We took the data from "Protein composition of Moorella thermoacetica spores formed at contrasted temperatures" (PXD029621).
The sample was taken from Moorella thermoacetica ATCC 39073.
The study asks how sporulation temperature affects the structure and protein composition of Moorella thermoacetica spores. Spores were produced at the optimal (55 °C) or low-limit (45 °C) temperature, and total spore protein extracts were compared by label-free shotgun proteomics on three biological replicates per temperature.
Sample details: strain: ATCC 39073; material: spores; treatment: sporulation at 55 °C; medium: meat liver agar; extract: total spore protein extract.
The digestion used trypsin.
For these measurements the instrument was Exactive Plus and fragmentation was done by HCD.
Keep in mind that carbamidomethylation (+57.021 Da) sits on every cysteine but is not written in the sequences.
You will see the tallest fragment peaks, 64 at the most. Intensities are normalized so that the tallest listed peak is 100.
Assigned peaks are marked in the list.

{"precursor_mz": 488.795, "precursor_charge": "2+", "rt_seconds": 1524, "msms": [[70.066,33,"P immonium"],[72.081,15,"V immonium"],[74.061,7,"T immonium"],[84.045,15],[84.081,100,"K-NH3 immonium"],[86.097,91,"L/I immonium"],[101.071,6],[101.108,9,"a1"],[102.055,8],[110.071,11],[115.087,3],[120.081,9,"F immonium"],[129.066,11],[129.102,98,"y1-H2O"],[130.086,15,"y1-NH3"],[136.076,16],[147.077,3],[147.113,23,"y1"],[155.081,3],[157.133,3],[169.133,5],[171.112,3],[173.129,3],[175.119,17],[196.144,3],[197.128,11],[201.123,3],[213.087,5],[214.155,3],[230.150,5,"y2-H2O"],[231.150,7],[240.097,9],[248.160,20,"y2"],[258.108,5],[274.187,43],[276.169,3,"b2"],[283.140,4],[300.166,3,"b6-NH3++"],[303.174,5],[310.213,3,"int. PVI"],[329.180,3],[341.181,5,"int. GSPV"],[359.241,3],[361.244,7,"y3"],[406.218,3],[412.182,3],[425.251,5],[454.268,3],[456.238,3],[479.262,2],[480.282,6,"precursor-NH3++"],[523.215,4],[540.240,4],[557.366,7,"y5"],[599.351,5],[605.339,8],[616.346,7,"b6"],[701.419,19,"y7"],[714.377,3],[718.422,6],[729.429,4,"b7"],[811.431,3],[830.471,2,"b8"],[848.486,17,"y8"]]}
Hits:
* KFGSPVITK: 99%
Modified residues: none | Elemental formula: C46H77N11O12 | Calculated mass: 975.5753 Da | Share of listed intensity explained: 66% | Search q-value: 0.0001